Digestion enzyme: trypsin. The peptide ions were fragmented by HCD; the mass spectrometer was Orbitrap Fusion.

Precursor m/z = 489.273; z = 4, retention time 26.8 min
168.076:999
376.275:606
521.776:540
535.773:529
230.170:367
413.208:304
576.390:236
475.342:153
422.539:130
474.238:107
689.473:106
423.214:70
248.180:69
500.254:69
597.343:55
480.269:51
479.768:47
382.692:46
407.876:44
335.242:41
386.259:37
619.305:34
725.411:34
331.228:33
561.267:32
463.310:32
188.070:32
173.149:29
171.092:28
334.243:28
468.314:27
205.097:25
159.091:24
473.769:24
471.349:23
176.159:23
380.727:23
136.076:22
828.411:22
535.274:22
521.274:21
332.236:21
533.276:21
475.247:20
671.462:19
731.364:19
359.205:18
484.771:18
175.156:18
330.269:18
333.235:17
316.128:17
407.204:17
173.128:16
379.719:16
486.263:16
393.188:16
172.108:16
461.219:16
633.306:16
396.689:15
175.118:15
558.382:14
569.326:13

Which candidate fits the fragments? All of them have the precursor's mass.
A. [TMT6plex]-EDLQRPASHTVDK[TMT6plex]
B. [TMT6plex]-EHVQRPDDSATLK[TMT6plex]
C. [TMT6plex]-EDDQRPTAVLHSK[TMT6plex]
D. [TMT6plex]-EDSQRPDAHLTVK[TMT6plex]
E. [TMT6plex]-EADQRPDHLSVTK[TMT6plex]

D fits best. Number of matched b and y ions: 3 for A, 2 for B, 3 for C, 9 for D and 2 for E.

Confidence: 0.99
Annotation: tag ion = 230.170 | y1 = 376.275 | b9^3 = 422.539 | b5^2 = 423.214 | b2 = 474.238 | y2 = 475.342 | prec-18^4 = 484.771 | a3 = 533.276 | y3-18 = 558.382 | b3 = 561.267 | y3 = 576.390 | b9^2 = 633.306 | y4-18 = 671.462 | y4 = 689.473 | b11-18^2 = 731.364